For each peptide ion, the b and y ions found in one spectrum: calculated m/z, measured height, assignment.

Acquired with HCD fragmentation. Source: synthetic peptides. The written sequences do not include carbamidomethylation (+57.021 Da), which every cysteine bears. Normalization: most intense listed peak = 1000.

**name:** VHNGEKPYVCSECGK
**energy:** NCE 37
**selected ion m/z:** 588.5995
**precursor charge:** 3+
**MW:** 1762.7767
           peak_mz Relative intensity         Annotation
           147.113                110                 y1
           204.134                220                 y2
           237.135               1000                 b2
           333.172                 30              b6^2+
           351.178                120                 b3
           364.165                480                 y3
           381.698                 20              b7^2+
           408.199                 30                 b4
           463.230                 50              b8^2+
           493.208                120                 y4
           512.764                 20              b9^2+
           537.242                110                 b5
           550.231                160              y9^2+
           580.240                300                 y5
           614.278                 50             y10^2+
           665.337                 50                 b6
           707.310                 20             y12^2+
           740.270                640                 y6
           764.332                110             y13^2+
           839.339                370                 y7
          1002.402                170                 y8
          1099.455                660                 y9
          1227.550                 30                y10
$$$$

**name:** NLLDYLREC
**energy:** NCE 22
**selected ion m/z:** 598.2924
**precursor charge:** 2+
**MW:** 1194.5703
           peak_mz Relative intensity         Annotation
           179.048                 40                 y1
           228.134                470                 b2
           341.218                270                 b3
           456.245                 70                 b4
           464.192                140                 y3
           484.729                 60              y7^2+
           541.271                 30              y8^2+
           577.276                100                 y4
           619.309                 50                 b5
           732.393                 40                 b6
           740.340                210                 y5
           855.367                790                 y6
           888.494                 80                 b7
           968.451               1000                 y7
          1017.536                 70                 b8
$$$$

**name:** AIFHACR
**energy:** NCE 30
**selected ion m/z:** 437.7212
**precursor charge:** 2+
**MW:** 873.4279
           peak_mz Relative intensity         Annotation
           175.119                170                 y1
           185.128                250                 b2
           272.126                820              y4^2+
           335.150                 90                 y2
           345.661                680              y5^2+
           402.203                100              y6^2+
           406.187                690                 y3
           543.246                680                 y4
           690.314               1000                 y5
           700.324                 20                 b6
$$$$

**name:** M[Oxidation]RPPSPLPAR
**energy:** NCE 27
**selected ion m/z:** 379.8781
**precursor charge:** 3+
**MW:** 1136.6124
           peak_mz Relative intensity         Annotation
           172.108                 70              y3^2+
           175.119                140                 y1
           201.102                 20              b3^2+
           246.156                 30                 y2
           249.628                 30              b4^2+
           277.176                 90              y5^2+
           293.144                 70              b5^2+
           304.144                 50                 b2
           341.671                110              b6^2+
           343.209               1000                 y3
           398.213                 30              b7^2+
           401.197                 70                 b3
           456.293                 90                 y4
           553.346                370                 y5
           585.281                300                 b5
           640.378                 20                 y6
           795.418                 10                 b7
$$$$

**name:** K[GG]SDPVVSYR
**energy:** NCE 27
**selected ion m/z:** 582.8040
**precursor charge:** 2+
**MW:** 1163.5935
           peak_mz Relative intensity         Annotation
           175.119                 80                 y1
           330.177                210                 b2
           338.182                 70                 y2
           360.706                 20              y6^2+
           425.214                430                 y3
           445.204                430                 b3
           524.283                190                 y4
           623.351                 40                 y5
           641.325                100                 b5
           720.404               1000                 y6
           740.394                210                 b6
           827.426                 40                 b7
           835.431                590                 y7
           922.463                310                 y8
           990.489                 30                 b8
$$$$

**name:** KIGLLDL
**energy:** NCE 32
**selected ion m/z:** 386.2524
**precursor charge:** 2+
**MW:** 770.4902
           peak_mz Relative intensity         Annotation
           132.102               1000                 y1
           242.186                100                 b2
           247.129                510                 y2
           299.208                 70                 b3
           412.292                480                 b4
           525.376                220                 b5
           640.403                430                 b6
$$$$

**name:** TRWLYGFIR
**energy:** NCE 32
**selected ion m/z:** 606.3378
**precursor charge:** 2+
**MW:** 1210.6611
           peak_mz Relative intensity         Annotation
           175.119               1000                 y1
           258.156                320                 b2
           288.203                 60                 y2
           389.206                 20              b6^2+
           435.271                 40                 y3
           444.235                 50                 b3
           462.740                 40              b7^2+
           492.293                270                 y4
           555.814                140              y8^2+
           557.319                 90                 b4
           655.356                500                 y5
           720.383                130                 b5
           768.440                380                 y6
           777.404                240                 b6
           924.473                540                 b7
           954.520                980                 y7
          1037.557                300                 b8
$$$$